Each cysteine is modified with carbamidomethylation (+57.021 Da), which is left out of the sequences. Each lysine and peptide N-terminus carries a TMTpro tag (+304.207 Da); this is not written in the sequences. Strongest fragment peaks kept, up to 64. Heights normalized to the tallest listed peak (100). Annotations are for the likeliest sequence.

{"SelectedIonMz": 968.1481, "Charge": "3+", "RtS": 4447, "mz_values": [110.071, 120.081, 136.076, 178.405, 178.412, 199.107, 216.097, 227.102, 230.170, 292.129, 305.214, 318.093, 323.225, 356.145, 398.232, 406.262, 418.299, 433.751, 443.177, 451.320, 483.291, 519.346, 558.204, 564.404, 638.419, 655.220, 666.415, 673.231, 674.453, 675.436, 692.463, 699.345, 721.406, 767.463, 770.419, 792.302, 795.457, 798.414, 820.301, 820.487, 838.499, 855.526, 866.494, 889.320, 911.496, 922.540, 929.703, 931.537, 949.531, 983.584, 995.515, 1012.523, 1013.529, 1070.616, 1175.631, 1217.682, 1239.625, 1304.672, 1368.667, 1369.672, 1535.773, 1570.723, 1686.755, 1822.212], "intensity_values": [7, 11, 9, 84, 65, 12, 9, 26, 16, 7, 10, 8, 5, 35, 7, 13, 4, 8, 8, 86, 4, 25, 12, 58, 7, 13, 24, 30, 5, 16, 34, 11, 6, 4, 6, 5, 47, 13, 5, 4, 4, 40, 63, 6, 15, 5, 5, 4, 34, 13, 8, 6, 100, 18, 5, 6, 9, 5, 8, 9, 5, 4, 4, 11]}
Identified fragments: y1 +K (451.320), y2 +L (564.404), y3 +Q (692.463), y4 +Y (855.526), y5 +Q (983.584), y6 +S (1070.616), y7 +F (1217.682), b1 +T (406.262), b2 +L (519.346), b3 +F (666.415), b4 +E (795.457), b5 +A (866.494), b6 +M(ox) (1013.529), b8 +PE (1239.625), b9 +E (1368.667), b11 +SD (1570.723), y3-H2O (674.453), y3-NH3 (675.436), y4-NH3 (838.499), b6-CH4SO (949.531), b6-H2O (995.515), b8-CH4SO (1175.631), b9-CH4SO (1304.672), a3 (638.419), a4 (767.463), int. PE-CO (199.107), int. SQ (216.097), int. PE (227.102), int. QY (292.129), int. SDD (318.093), int. PEE (356.145), int. PEES (443.177), int. PEESD (558.204), int. PEESDD (673.231), Imm-F (120.081), Imm-Y (136.076), tag ion (305.214), b9 isotope (1369.672)
Rank 1: TLFEAM(ox)PEESDDFSQYQLK
Probability correct: 99%
PTMs: oxidation on M6
Chemical formula: C117[13C]14H198N24[15N]4O43S
Calculated mass: 2901.4239 Da
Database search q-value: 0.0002
Protein match: DNA excision repair protein ERCC-5 (ERCC5, P28715)
Position in protein: 217-235
Protein's organism: Homo sapiens

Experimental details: The sample originates from Homo sapiens. The sample: strain: HCT116; material: cell lysate; extract: soluble fraction after 48-58 °C heat gradient; multiplexed treatments: water control, O-acetyl-ADP-ribose, ADP-ribose, nicotinamide, NAD, AMP (1 mM each). Proteins were cut into peptides with trypsin. Mass spectrometer: Orbitrap Fusion Lumos. Fragmentation method: HCD.